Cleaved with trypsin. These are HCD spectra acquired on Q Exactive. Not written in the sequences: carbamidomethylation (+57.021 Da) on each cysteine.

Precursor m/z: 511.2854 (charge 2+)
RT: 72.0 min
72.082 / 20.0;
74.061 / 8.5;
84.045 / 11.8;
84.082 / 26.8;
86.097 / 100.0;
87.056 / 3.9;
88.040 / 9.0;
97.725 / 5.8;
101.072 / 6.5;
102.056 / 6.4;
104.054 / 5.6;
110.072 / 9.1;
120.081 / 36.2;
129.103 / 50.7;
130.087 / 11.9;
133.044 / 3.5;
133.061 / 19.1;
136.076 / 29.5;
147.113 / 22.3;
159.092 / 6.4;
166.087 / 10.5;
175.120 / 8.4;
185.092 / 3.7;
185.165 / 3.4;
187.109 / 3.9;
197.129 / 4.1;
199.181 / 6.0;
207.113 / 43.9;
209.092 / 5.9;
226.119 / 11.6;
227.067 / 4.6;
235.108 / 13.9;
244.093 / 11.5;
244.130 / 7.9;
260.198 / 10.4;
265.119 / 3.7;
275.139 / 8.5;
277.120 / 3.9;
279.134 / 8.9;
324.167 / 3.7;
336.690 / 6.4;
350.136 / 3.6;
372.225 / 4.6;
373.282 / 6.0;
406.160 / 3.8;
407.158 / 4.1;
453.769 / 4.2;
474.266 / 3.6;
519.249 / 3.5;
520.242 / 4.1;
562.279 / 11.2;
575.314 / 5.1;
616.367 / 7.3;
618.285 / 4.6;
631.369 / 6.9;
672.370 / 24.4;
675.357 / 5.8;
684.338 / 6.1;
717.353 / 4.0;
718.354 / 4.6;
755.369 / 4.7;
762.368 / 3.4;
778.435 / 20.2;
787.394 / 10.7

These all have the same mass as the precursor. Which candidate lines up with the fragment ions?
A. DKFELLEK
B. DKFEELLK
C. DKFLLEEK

Final answer: B, DKFEELLK.

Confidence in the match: confident, 99%
Assigned peaks:
* 147.113 = y1
* 260.198 = y2
* 373.282 = y3
* 631.369 = y5
* 778.435 = y6
* 453.769 = y7^2+
* 244.130 = b2
* 520.242 = b4
* 762.368 = b6
* 129.103 = y1-H2O
* 130.087 = y1-NH3
* 226.119 = b2-H2O
* 88.040 = a1
* 406.160 = int(FEE)
* 519.249 = int(FEEL)
* 84.045 = Imm-E-H2O
* 84.082 = Imm-K-NH3
* 86.097 = Imm-L/I
* 102.056 = Imm-E
* 120.081 = Imm-F